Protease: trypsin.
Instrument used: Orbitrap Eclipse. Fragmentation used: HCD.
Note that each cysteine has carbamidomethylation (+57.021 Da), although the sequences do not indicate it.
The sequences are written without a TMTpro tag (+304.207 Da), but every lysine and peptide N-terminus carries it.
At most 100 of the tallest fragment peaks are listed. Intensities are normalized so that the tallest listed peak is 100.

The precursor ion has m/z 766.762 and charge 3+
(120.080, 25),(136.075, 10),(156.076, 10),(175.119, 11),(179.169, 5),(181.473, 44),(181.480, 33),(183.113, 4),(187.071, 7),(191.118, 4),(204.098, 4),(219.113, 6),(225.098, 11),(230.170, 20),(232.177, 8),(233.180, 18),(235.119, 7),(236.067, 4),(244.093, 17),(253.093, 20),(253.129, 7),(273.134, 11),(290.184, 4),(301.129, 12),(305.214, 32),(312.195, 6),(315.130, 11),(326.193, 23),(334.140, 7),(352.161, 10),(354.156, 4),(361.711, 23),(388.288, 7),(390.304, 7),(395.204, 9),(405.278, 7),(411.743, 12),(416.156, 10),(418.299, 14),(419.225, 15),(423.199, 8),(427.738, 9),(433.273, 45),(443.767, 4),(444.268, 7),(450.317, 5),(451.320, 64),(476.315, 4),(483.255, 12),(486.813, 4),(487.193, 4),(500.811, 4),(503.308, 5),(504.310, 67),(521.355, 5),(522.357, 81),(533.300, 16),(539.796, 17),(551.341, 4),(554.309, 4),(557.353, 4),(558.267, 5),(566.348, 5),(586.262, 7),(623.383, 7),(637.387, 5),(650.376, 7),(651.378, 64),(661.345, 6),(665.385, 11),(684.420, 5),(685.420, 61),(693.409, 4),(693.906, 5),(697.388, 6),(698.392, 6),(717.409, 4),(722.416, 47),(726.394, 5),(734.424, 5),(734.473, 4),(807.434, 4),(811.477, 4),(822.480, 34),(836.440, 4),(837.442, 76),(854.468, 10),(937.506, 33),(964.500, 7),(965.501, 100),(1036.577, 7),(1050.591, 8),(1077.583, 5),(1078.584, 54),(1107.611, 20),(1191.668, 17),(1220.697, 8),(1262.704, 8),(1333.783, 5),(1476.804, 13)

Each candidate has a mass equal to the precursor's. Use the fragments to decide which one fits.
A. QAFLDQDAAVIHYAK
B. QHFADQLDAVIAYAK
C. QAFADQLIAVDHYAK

The answer is C.

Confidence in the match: 99%
Peak assignments: 120.080 F immonium, 136.075 Y immonium, 187.071 int AD, 191.118 int AF-CO, 219.113 int AF, 225.098 int DH-CO, 244.093 int DQ, 253.093 int DH, 273.134 int HY-CO, 301.129 int HY, 305.214 cleaved tag, 315.130 int ADQ, 334.140 int FAD, 352.161 int VDH, 405.278 a1, 411.743 y4++, 416.156 int DHY, 423.199 int AVDH, 433.273 b1, 451.320 y1, 476.315 a2, 487.193 int DHYA, 504.310 b2, 522.357 y2, 554.309 y7++, 623.383 a3, 651.378 b3, 685.420 y3, 722.416 b4, 807.434 b12++, 822.480 y4, 837.442 b5, 937.506 y5, 965.501 b6, 1036.577 y6, 1050.591 a7, 1078.584 b7, 1107.611 y7, 1191.668 b8, 1220.697 y8, 1262.704 b9, 1333.783 y9, 1476.804 b11